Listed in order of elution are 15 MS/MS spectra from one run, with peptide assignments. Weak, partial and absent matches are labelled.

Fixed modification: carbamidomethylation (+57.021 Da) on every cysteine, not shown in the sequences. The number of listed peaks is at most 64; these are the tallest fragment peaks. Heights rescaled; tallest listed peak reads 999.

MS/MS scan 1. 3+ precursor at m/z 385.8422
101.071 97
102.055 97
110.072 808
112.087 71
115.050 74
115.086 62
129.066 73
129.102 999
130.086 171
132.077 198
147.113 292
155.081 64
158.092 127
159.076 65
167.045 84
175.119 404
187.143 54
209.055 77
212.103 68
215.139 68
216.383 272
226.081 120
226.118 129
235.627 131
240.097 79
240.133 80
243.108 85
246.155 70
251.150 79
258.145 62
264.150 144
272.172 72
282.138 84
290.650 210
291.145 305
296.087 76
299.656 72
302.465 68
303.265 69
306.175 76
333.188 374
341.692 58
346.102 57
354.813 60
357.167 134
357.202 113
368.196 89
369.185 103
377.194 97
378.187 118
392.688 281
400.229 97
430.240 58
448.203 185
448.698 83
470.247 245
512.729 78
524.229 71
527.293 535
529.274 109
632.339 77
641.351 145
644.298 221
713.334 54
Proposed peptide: NQEADQHSAR (0.99)
Fragment ions:
110.07 immonium H
175.12 y1+
333.19 y3+
291.15 y5-NH3++
392.69 y7++
470.25 y4+
290.65 y5-H2O++
448.20 y8-H2O++
357.17 y6++
235.63 y4++
158.09 y1-NH3+
226.08 b2-NH3+
101.07 immonium Q
102.06 immonium E
243.11 b2+
448.70 y8-NH3++
512.73 y9-NH3++
299.66 y5++
112.09 immonium R-NH3
246.16 y2+
713.33 y6+

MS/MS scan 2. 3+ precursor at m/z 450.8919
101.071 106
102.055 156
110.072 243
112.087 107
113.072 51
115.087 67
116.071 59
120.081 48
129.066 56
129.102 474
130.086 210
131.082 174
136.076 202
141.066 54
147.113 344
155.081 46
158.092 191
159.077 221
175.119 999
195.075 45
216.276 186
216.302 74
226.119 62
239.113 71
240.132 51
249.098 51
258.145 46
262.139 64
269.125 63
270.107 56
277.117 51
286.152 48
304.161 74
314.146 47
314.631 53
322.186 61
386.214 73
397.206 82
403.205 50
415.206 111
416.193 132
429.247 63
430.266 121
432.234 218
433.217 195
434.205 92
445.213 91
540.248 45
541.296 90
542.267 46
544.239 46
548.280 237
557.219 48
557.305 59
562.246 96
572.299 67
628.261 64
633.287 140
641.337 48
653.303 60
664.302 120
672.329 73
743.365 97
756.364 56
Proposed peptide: RREEAYENQR (0.55) or EDFKRLGENDK (0.15)
Fragment ions under the best match:
175.12 y1+
136.08 immonium Y
158.09 y1-NH3+
102.06 immonium E
112.09 immonium R-NH3
101.07 immonium Q
445.21 prec-NH3+++
403.21 b6++
286.15 b4++

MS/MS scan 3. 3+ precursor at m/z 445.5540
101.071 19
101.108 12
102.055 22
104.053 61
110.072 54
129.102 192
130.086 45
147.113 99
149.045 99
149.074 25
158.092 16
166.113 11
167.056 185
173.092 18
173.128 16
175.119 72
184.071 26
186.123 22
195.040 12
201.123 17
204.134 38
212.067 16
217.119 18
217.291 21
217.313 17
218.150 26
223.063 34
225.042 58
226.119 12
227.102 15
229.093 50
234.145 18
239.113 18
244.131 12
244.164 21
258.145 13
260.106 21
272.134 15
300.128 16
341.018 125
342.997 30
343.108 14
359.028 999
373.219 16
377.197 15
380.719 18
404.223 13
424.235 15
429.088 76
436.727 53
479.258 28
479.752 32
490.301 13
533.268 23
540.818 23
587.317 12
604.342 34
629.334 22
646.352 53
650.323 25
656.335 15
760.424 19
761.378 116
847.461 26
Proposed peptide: NNMQSGVNNTKK (0.90)
Fragment ions:
129.10 y1-H2O+
147.11 y1+
104.05 immonium M
229.09 b2+
130.09 y1-NH3+
604.34 y5+
479.75 y9-NH3++
479.26 y9-H2O++
847.46 y8+
101.07 immonium Q
760.42 y7+
380.72 y7++
212.07 b2-NH3+
424.24 y8++
343.11 b3-NH3+
490.30 y4+
101.11 immonium K
587.32 y5-NH3+

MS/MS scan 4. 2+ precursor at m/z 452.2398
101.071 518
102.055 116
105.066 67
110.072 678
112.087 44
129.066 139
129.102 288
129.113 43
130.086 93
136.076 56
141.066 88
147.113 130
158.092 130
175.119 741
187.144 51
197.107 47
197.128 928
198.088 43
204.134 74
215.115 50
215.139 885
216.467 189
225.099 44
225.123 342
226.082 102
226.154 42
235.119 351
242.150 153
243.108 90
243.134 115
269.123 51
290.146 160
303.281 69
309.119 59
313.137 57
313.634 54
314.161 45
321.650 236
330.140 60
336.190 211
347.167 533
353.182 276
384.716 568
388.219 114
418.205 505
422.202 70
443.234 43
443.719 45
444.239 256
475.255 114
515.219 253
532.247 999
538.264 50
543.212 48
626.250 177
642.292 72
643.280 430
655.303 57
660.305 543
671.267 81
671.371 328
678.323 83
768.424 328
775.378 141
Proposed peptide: KPTMAEAR (0.90)
Fragment ions:
175.12 y1+
660.31 y6-H2O+
775.38 y7+
158.09 y1-NH3+
102.06 immonium E
678.32 y6+
443.72 prec-NH3++
112.09 immonium R-NH3
129.11 immonium R
443.23 prec-H2O++
226.15 b2+

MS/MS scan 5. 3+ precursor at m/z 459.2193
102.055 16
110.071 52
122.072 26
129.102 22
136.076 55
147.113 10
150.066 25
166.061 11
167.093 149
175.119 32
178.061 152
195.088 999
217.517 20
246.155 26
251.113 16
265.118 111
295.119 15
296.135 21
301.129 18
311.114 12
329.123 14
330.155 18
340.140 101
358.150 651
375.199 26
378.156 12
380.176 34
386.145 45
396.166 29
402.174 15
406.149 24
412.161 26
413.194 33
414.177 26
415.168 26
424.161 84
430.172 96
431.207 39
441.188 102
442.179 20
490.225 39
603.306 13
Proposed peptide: QKGSEENLDEAR (0.90)
Fragment ions:
490.23 y4+
175.12 y1+
375.20 y3+
246.16 y2+
330.16 b6++
102.06 immonium E
603.31 y5+

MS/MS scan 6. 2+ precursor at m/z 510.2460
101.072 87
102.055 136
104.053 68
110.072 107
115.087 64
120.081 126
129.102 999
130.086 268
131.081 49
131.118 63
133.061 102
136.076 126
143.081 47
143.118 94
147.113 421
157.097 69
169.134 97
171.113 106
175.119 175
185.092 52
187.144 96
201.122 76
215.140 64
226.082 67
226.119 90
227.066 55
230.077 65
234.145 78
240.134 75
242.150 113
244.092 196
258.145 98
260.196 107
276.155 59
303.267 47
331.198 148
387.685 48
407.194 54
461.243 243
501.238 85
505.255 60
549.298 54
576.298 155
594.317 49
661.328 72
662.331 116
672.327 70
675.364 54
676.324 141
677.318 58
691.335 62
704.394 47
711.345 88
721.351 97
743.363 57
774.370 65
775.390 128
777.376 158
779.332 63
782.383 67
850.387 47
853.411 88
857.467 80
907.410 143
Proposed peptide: QNQELMEK (0.99)
Fragment ions:
129.10 y1-H2O+
147.11 y1+
130.09 y1-NH3+
777.38 y6+
102.06 immonium E
258.15 y2-H2O+
101.07 a1+
501.24 prec-H2O++
104.05 immonium M
226.08 b2-NH3+
276.16 y2+
407.19 y3+
Likely co-fragmented peptide: LGEGDSSVTR (2+), giving b2+ 171.11, y1+ 175.12, y5+ 549.30, y7+ 721.35, y8+ 850.39, y9+ 907.41

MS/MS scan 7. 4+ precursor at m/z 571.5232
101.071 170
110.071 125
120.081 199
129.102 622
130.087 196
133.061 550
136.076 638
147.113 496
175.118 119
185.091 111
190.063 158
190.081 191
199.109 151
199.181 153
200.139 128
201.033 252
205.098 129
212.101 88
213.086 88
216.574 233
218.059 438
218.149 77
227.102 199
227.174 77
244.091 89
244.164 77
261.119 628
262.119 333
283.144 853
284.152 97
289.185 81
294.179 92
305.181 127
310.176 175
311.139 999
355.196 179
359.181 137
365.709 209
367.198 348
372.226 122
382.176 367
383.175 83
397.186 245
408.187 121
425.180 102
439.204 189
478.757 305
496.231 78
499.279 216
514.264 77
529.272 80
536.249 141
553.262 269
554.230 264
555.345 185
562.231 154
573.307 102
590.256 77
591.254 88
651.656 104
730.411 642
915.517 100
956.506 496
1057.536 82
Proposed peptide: GCNPSGHTQSVTTPEPAKEGTK (0.90)
Fragment ions:
730.41 y7+
129.10 y1-H2O+
147.11 y1+
956.51 y9+
218.06 b2+
478.76 y9++
554.23 b11-H2O++
365.71 y7++
130.09 y1-NH3+
101.07 immonium Q
190.06 a2+
305.18 y3+
110.07 immonium H
529.27 y10++

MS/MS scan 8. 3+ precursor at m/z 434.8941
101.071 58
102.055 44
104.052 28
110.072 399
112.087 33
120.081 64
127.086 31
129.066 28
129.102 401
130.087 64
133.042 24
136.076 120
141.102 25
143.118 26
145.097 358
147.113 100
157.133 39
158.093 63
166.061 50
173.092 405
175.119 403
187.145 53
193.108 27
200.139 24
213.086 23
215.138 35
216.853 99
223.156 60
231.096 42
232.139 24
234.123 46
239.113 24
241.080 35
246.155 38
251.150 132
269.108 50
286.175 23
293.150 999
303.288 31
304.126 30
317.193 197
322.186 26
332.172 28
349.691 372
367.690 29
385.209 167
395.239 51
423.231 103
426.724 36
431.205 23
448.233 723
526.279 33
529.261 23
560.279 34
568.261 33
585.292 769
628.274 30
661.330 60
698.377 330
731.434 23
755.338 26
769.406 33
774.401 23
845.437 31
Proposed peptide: AKEEAITHFEK (0.90)
Fragment ions:
129.10 y1-H2O+
110.07 immonium H
423.23 y3+
147.11 y1+
120.08 immonium F
130.09 y1-NH3+
661.33 y5+
102.06 immonium E
560.28 y4+
845.44 y7+
200.14 b2+
529.26 b5+
774.40 y6+

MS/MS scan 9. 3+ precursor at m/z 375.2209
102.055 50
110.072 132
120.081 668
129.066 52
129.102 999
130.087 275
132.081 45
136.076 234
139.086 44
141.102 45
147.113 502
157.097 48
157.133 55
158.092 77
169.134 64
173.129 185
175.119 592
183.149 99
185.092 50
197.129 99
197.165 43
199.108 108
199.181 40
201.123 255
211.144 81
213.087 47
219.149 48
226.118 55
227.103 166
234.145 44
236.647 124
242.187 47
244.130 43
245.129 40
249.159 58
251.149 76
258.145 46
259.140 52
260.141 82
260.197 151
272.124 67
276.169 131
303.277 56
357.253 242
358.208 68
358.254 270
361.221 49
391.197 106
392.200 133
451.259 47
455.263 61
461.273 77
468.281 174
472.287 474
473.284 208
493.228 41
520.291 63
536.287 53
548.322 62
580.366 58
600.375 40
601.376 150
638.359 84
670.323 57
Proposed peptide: KIPEPSPVTR (0.99)
Fragment ions:
175.12 y1+
472.29 y4+
468.28 b4+
276.17 y2+
236.65 y4++
638.36 y6-H2O+
158.09 y1-NH3+
358.21 y3-NH3+
455.26 y4-NH3+
259.14 y2-NH3+
102.06 immonium E
242.19 b2+
451.26 b4-NH3+

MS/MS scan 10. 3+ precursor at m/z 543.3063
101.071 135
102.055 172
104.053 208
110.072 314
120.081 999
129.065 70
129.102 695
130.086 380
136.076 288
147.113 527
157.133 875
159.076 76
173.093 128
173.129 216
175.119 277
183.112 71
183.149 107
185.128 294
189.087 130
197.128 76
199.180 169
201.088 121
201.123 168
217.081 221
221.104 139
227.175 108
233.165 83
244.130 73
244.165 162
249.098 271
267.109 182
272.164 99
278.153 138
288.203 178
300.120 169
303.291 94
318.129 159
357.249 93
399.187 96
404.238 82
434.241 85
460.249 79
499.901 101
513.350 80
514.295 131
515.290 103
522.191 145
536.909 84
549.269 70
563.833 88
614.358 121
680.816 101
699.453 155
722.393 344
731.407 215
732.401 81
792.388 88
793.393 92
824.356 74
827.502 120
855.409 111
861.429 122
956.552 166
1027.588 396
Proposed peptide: ALSETVAEQSVRPLK (0.99)
Fragment ions:
157.13 a2+
129.10 y1-H2O+
147.11 y1+
1027.59 y9+
130.09 y1-NH3+
722.39 y13++
185.13 b2+
102.06 immonium E
300.12 int SET-H2O
956.55 y8+
244.17 a3+
318.13 int SET
699.45 y6+
101.07 immonium Q
514.30 y9++
614.36 y11++
827.50 y7+
357.25 y3+
563.83 y10++
732.40 b14-H2O++
513.35 y4+

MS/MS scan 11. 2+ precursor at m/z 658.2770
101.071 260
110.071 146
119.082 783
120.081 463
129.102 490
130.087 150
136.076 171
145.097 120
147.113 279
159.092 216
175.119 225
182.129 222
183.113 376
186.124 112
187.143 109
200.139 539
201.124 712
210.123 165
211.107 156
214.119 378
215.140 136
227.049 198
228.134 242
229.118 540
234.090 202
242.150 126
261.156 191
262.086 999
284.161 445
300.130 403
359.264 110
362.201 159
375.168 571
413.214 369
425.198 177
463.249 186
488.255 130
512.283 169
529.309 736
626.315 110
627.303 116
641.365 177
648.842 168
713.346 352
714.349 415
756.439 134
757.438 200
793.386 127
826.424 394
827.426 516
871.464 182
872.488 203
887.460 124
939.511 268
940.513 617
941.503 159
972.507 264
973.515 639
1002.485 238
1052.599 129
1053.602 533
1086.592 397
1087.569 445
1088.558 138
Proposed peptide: QEWNMMAYDK (0.60)
Fragment ions:
129.10 y1-H2O+
147.11 y1+
101.07 a1+
159.09 immonium W
425.20 y3+
136.08 immonium Y
130.09 y1-NH3+
Likely co-fragmented peptide: TCLLISYTTNK (2+), giving y2+ 261.16, b2+ 262.09, y3+ 362.20, b3+ 375.17, y4+ 463.25, b4+ 488.26, y5+ 626.32, y6+ 713.35, y8+ 939.51, y9+ 1052.60

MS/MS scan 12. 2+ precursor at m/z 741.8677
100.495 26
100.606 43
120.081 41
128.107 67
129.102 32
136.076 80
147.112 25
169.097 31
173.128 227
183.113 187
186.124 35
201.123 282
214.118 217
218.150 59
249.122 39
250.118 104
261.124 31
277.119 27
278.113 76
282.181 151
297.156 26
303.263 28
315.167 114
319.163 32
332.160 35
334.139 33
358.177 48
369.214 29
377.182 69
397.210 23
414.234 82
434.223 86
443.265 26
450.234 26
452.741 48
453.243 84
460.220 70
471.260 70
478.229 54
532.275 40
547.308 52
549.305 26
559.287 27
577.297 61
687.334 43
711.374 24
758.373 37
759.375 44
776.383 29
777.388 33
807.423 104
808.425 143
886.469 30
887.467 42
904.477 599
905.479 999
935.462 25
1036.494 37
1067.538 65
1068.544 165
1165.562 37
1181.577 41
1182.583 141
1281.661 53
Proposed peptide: FEGLTGNVQFNEK (0.90)
Fragment ions:
120.08 immonium F
249.12 a2+
1036.49 y9+
334.14 b3+
129.10 y1-H2O+
277.12 b2+
935.46 y8+
147.11 y1+
Likely co-fragmented peptide: VTVNYPPYISEAK (2+), giving b2+ 201.12, y2+ 218.15, b4+ 414.23, y4+ 434.22, y5+ 547.31, b5+ 577.30, y7+ 807.42, y8+ 904.48, y9+ 1067.54, y10+ 1181.58

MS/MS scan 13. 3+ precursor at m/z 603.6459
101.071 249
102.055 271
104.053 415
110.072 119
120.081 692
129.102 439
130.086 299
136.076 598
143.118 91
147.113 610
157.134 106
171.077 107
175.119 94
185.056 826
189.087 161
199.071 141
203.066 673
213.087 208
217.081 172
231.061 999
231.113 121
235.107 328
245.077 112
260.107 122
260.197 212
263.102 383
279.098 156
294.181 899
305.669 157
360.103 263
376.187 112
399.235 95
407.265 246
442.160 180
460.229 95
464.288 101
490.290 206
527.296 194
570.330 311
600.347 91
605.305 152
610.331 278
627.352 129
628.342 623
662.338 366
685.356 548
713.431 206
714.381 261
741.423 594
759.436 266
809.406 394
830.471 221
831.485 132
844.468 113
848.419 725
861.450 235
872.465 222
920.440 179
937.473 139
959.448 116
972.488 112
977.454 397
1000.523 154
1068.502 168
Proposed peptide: REIQTLMQFGDTEIK (0.99)
Fragment ions:
120.08 immonium F
628.34 b5+
147.11 y1+
741.42 b6+
129.10 y1-H2O+
104.05 immonium M
809.41 y7+
662.34 y6+
130.09 y1-NH3+
610.33 b5-H2O+
102.06 immonium E
101.07 immonium Q
872.47 b7+
260.20 y2+
713.43 a6+
490.29 y4+
527.30 b4+
920.44 y8-NH3+
1068.50 y9+
305.67 b5-H2O++
1000.52 b8+
605.31 y5+
937.47 y8+
844.47 a7+
460.23 y8-H2O++
399.24 b3+
600.35 a5+
Likely co-fragmented peptide: DDEYDYLFK (2+), giving b2+ 231.06, y2+ 294.18, b3+ 360.10, y3+ 407.27, y4+ 570.33, y5+ 685.36, y6+ 848.42

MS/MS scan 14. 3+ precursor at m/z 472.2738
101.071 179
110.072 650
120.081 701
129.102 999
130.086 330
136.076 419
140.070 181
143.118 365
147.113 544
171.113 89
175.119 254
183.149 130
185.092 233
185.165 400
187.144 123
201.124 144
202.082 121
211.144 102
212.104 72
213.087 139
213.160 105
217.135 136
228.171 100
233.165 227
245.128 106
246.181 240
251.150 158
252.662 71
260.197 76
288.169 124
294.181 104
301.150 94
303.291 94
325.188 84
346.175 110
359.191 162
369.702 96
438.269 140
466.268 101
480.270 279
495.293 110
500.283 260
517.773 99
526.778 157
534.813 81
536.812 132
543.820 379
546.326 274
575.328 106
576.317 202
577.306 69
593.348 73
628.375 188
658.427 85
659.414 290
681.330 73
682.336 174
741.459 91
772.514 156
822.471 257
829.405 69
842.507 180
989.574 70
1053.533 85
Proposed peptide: QTLLHYISNVVK (0.99)
Fragment ions:
129.10 y1-H2O+
110.07 immonium H
147.11 y1+
136.08 immonium Y
130.09 y1-NH3+
659.41 y6+
480.27 y8++
546.33 y5+
822.47 y7+
246.18 y2+
576.32 b5-NH3+
101.07 a1+
526.78 b9-H2O++
438.27 b4-H2O+
213.09 b2-NH3+
536.81 y9++
288.17 b5-H2O++
575.33 b5-H2O+
466.27 prec-H2O+++
228.17 y2-H2O+
369.70 b6-H2O++
301.15 int SNV
1053.53 b9-NH3+
325.19 b3-H2O+
593.35 b5+
212.10 b2-H2O+

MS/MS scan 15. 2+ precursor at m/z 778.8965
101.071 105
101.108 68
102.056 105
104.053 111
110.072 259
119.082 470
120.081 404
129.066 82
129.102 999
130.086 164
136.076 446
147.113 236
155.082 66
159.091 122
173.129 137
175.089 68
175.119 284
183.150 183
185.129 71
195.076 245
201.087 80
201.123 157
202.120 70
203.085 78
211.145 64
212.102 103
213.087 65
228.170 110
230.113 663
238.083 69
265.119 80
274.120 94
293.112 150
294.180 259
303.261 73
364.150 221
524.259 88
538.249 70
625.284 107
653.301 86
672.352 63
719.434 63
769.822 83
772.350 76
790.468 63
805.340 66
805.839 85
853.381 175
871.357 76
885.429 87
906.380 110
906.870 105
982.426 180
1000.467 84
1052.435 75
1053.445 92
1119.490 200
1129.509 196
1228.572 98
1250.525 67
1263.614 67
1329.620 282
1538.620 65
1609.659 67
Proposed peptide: KVTVEDLFSEDFK (0.99)
Fragment ions:
129.10 y1-H2O+
120.08 immonium F
1329.62 y11+
294.18 y2+
147.11 y1+
364.15 int FSE
1129.51 y9+
130.09 y1-NH3+
228.17 b2+
625.28 y5+
102.06 immonium E
1228.57 y10+
885.43 y7+
1000.47 y8+
772.35 y6+
538.25 y4+
101.11 a1+
1263.61 b11+
211.15 b2-NH3+
672.35 b6+
Likely co-fragmented peptide: TQYEAMASSNMHEAEEWYR (3+), giving y1+ 175.12, b2+ 230.11, y3+ 524.26, y4+ 653.30, y6+ 853.38, y7+ 982.43, y8+ 1119.49, y9+ 1250.53, y13+ 1609.66

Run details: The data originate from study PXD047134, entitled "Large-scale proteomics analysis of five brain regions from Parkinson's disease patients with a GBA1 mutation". Material from Homo sapiens was analysed. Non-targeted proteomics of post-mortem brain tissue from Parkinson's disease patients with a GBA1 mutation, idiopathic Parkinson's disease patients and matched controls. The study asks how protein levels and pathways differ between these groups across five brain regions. Tissue lysed in 5% SDS, S-Trap digestion with trypsin, nanoUPLC C18 (T3 HSS) 150 min gradient, Q Exactive HFX, data-dependent acquisition Top20. Peptides were produced with trypsin as the protease. Acquired with HCD fragmentation.